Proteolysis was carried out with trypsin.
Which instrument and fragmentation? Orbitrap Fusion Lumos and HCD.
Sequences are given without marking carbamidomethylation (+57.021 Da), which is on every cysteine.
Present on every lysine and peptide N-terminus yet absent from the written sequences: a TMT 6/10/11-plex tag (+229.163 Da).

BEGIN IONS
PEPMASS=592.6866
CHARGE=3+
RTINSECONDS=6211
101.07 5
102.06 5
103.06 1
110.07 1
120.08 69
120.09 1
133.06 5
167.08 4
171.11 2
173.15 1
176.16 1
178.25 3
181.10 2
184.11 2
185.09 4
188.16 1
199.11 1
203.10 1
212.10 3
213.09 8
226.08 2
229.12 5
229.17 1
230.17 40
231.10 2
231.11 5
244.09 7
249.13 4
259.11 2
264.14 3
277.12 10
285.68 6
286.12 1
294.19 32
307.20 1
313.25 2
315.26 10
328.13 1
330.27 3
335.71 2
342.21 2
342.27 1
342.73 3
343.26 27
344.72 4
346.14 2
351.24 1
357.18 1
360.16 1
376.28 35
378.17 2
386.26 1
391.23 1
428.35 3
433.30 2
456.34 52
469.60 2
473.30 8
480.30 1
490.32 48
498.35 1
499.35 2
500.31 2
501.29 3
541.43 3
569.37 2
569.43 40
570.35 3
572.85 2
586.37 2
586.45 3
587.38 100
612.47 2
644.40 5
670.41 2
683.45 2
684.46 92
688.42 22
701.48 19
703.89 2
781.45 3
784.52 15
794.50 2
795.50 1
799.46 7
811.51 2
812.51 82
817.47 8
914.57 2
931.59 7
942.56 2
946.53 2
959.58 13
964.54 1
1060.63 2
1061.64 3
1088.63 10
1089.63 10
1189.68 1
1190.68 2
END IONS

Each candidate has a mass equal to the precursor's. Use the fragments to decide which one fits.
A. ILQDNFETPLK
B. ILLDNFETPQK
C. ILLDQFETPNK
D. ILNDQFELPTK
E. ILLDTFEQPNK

C

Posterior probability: 99%
Fragment assignments: y3 587.38, b4 684.46, b5 812.51, F immonium 120.08, b2 456.34, y2 490.32, whole tag 230.17, b3 569.43, y1 376.28, y3²⁺ 294.19, b1 343.26, y4 688.42, a5 784.52, b6 959.58, b7 13C 1089.63, int. FE 277.12, b7 1088.63, a1 315.26, int. ET-H2O 213.09, y5 817.47, y2-NH3 473.30, y5-H2O 799.46, a6 931.59, int. DQ 244.09, y3-NH3²⁺ 285.68, E immonium 102.06, int. LD 229.12, Q immonium 101.07, y4²⁺ 344.72, int. FE-CO 249.13, a2 428.35, int. PN 212.10, a3 541.43, y3-NH3 570.35, a7 13C 1061.64, a7 1060.63, int. TP-CO 171.11, y4-H2O²⁺ 335.71, b6-NH3 942.56, b5-H2O 794.50, y3-H2O 569.37, int. FET 378.17, int. ET 231.10, int. FE-H2O 259.11, y4-H2O 670.41, y6-H2O 946.53, int. TP-H2O 181.10, int. PN-CO 184.11, int. LLD 342.21, b8 13C 1190.68, y6 964.54, int. TP 199.11, int. ET-CO 203.10, int. FET-H2O 360.16, b5-NH3 795.50, b8 1189.68, int. LDQ 357.18